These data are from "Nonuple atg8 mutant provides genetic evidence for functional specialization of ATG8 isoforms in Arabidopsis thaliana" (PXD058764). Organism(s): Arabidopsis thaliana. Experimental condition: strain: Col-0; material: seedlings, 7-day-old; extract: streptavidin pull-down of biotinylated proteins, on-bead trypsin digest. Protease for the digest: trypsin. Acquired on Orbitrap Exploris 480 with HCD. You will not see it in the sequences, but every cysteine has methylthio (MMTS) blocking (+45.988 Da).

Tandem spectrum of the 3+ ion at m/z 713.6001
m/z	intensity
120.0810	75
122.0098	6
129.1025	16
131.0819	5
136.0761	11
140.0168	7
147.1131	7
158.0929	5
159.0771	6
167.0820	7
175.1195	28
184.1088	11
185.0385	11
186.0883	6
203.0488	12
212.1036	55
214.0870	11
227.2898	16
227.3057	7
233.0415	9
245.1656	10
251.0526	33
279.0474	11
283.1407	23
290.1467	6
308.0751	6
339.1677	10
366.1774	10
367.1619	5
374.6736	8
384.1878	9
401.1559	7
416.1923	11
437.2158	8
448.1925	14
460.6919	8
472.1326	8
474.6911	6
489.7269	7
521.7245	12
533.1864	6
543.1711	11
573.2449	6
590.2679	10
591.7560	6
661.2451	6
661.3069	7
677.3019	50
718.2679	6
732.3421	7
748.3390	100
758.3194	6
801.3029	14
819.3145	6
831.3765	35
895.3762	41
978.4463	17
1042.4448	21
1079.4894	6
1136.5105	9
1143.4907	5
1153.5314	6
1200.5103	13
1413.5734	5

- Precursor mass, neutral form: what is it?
  First m/z − 1.00728, then × 3: 2137.778 Da.

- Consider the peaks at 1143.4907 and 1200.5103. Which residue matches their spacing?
  Spacing 57.0196 -> glycine (G), residue mass 57.0215.

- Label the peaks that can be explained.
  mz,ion
175.12,y1+
290.15,y2+
437.22,y3+
590.27,y4+
677.30,y5+
748.34,y6+
374.67,y6++
895.38,y7+
448.19,y7++
1042.44,y8+
521.72,y8++
1143.49,y9+
1200.51,y10+
279.05,b2+
158.09,y1-NH3+
573.24,y4-NH3+
831.38,y7-CH4SO+
416.19,y7-CH4SO++
978.45,y8-CH4SO+
489.73,y8-CH4SO++
1079.49,y9-CH4SO+
1136.51,y10-CH4SO+
591.76,y10-H2O++
1413.57,y13-CH4SO+
472.13,b4-H2O+
543.17,b5-H2O+
251.05,a2+
131.08,int(GT-CO)
159.08,int(GT)
184.11,int(PN-CO)
186.09,int(NA)
212.10,int(PN)
283.14,int(PNA)
308.08,int(TCG)
384.19,int(PNAT)
533.19,int(PNATC)
120.08,imm F

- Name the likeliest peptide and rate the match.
  ECPNATCGAGTFM(+15.99)ASH(+15.99)FDR, probability 90%

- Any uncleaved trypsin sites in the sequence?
  It has none.

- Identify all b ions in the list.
  b2.

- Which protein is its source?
  Ubiquitin-ribosomal protein eS31y fusion protein (RPS27AB, P59232), residues 120 to 138 (other genes whose proteins hold it: 1).

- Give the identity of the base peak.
  That peak, m/z 748.3390, is y6+: the last 6 residues (ASHFDR), charge 1+.